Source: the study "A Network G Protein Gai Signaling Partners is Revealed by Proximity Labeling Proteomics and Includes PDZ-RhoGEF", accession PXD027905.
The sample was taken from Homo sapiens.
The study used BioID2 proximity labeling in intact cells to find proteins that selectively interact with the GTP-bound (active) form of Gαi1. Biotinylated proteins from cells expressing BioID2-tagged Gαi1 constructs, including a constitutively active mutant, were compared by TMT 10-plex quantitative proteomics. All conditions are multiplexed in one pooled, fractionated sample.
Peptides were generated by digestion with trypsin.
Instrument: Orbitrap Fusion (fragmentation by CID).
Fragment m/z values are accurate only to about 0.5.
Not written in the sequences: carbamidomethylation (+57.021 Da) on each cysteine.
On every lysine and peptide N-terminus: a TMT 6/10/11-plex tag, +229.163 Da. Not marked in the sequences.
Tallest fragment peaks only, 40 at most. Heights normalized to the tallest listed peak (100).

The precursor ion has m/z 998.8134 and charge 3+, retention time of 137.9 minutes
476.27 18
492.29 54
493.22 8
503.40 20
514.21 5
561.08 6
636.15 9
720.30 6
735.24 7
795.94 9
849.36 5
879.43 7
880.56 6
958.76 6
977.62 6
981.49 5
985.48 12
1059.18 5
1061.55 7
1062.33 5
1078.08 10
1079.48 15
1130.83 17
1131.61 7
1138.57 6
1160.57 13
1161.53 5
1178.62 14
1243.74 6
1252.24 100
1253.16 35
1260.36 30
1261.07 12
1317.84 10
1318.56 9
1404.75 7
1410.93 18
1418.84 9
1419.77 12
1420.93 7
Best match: MDCVSGLSVPEVLEEDRELDSTER 0.99
Modifications: only the fixed ones | Monoisotopic mass: 2993.4161 Da | Matched intensity: 72% | Bond coverage: 13 of 23 | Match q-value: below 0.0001 | Source protein: Inositol 1,4,5-trisphosphate-gated calcium channel ITPR3 (ITPR3, Q14573) | Location: 2430-2453 | Protein's organism: Homo sapiens
Interpreted peaks:
y4	492.29
y6	720.30
y7	849.36
y8^2	503.40
y13^2	795.94
y16^2	958.76
y20^2	1130.83
y22^2	1260.36
y23^2	1317.84
b2	476.27
b3	636.15
b4	735.24
b6	879.43
b8	1079.48
b9	1178.62
b11	1404.75
b20^2	1252.24
b23^2	1410.93
y19-H2O^2	1078.08
b8-H2O	1061.55
b9-H2O	1160.57
y4 M+1	493.22
b9-H2O M+1	1161.53